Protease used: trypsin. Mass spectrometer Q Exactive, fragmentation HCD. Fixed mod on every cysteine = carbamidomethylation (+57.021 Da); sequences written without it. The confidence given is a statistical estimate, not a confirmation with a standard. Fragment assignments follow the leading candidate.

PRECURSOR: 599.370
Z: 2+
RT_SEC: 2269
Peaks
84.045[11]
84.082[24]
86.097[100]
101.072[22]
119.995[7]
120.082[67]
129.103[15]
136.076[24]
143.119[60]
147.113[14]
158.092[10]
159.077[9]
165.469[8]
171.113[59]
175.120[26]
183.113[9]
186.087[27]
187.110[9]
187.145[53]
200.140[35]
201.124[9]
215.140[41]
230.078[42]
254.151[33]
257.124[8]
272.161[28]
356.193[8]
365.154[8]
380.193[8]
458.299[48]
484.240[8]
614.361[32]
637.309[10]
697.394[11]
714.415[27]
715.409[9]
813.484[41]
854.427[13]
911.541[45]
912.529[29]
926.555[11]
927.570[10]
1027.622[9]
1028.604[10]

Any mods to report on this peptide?
No, none.

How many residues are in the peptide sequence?
Number of residues: 11.

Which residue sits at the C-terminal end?
Lysine (K).

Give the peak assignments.
84.045  Q-NH3 immonium
84.082  K-NH3 immonium
86.097  L/I immonium
101.072  Q immonium
129.103  y1-H2O
143.119  a2
147.113  y1
171.113  b2
183.113  int. VT-H2O
187.145  int. TL-CO
201.124  int. VT
215.140  int. TL
254.151  b3-H2O
257.124  int. QQ
272.161  b3
356.193  int. VQQ
458.299  y4
697.394  y6-NH3
714.415  y6
813.484  y7
1027.622  y9

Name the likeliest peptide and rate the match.
AVTLVQQPTLK [firm, 99%]